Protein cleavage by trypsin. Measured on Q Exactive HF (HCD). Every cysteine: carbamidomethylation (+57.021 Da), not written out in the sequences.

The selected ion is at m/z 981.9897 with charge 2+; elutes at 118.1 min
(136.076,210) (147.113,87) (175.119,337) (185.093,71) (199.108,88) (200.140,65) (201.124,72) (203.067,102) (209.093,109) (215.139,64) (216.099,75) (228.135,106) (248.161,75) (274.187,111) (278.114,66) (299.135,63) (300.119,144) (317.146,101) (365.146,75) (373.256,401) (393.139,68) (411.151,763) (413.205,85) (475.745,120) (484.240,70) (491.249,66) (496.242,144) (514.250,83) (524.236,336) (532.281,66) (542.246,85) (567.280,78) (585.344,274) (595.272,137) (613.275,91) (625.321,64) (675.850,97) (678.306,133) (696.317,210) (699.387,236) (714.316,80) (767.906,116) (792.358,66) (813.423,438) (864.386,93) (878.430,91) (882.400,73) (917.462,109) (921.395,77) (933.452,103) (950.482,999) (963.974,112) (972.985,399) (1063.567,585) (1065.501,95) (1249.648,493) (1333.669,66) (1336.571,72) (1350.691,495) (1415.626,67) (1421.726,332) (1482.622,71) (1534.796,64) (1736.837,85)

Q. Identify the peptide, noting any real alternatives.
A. {"EPSDLATWIHNNPDVVR": "99%"}

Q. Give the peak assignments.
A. 175.12 y1, 185.09 internal PS, 199.11 a2, 203.07 internal SD, 209.09 b2-H2O, 274.19 y2, 300.12 internal PSD, 373.26 y3, 411.15 b4-H2O, 413.21 internal PSDL, 475.75 y8 2+, 484.24 internal PSDLA, 514.25 a5, 524.24 b5-H2O, 532.28 y9 2+, 542.25 b5, 585.34 y5, 595.27 b6-H2O, 613.28 b6, 625.32 y10 2+, 675.85 y11 2+, 696.32 b7-H2O, 699.39 y6, 767.91 y13 2+, 813.42 y7, 882.40 b8-H2O, 917.46 y16 2+, 933.45 y8-NH3, 950.48 y8, 972.99 precursor-H2O 2+, 1063.57 y9, 1249.65 y10, 1333.67 y11-NH3, 1350.69 y11, 1421.73 y12, 1534.80 y13